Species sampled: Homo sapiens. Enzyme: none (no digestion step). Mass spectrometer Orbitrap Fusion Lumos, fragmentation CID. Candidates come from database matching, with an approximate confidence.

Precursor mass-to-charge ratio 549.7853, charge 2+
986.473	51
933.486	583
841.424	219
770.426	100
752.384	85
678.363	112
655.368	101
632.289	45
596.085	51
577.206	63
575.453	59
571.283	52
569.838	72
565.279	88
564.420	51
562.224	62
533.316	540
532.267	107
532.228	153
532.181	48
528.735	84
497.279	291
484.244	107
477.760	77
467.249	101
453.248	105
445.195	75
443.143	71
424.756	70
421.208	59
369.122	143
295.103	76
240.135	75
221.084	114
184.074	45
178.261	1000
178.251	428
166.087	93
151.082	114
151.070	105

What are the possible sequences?
GSIYIHVYF (prob. 99%)

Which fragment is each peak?
b8 933.486, y6 841.424, y5 678.363, b8++ 467.249, b7 770.426, y1 166.087, y4 565.279, y7++ 477.760, b3-H2O 240.135, b4 421.208

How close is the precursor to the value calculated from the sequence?
The calculated m/z comes out at 549.7846, for an error of +1.3 ppm.

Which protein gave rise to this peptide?
Putative lipid scramblase CLPTM1 (CLPTM1, O96005), residues 162 to 170.

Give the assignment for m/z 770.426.
Ion b7 is the peak at m/z 770.426: the first 7 residues (GSIYIHV), charge 1+.

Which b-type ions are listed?
b4, b7 and b8.